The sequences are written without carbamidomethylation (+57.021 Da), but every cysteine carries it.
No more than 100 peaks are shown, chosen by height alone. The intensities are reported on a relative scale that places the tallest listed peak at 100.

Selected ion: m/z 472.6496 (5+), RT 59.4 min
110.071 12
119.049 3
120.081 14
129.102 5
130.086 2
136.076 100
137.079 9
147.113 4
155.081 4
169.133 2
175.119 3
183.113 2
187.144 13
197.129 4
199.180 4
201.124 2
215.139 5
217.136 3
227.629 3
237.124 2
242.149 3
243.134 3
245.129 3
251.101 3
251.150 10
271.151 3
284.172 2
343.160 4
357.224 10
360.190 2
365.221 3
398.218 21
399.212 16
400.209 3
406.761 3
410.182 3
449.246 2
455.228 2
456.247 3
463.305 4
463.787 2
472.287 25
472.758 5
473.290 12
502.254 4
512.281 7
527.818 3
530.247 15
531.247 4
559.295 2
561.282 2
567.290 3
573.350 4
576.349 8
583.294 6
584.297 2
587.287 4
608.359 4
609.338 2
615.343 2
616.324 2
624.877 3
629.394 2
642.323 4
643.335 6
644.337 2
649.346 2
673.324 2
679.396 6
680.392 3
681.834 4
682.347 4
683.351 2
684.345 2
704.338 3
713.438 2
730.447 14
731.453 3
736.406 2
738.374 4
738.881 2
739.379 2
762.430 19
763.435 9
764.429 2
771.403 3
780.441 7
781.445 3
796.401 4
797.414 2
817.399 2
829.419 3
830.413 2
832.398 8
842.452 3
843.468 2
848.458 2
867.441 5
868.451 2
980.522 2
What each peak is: Imm-H at 110.071 | y1-H2O at 129.102 | y1-NH3 at 130.086 | y1 at 147.113 | b2 at 271.151 | y2 at 284.172 | y3 at 398.218 | b3 at 399.212 | a4 at 502.254 | b4 at 530.247 | b4 13C at 531.247 | y10 2+ at 559.295 | y5 at 583.294 | y5 13C at 584.297 | a5 at 615.343 | y11 2+ at 616.324 | b5 at 643.335 | b5 13C at 644.337 | y12-NH3 2+ at 673.324 | y12 2+ at 681.834 | y13 2+ at 738.374 | y13 2+ 13C at 738.881 | y13 2+ 13C2 at 739.379 | b6 at 771.403 | y7 at 796.401 | y8 at 867.441 | y8 13C at 868.451 | y9 at 980.522
Putative peptide: NRQMLQLLMNHLANVANNHK
ID confidence: very strong, 99%
Formula: C99H167N35O28S2; Calculated mass: 2358.2161 Da; Precursor error: -1.9 ppm; Intensity explained: 25%; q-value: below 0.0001; Measured neutral mass: 2358.212 Da; Order taken from the database: N1-R2, N14-V15, A16-N17

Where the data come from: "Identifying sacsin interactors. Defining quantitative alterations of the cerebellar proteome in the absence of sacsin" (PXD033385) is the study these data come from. The study covers Homo sapiens and Mus musculus. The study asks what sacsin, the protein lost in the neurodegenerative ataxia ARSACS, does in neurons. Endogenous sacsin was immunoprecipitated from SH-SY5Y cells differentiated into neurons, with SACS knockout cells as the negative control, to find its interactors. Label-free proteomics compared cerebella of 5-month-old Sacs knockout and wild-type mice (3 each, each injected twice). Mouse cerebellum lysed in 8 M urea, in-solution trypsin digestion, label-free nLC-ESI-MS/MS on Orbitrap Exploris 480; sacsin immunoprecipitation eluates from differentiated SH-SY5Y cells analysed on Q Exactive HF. Proteins were subjected to digestion with trypsin. Method used for fragmentation: HCD.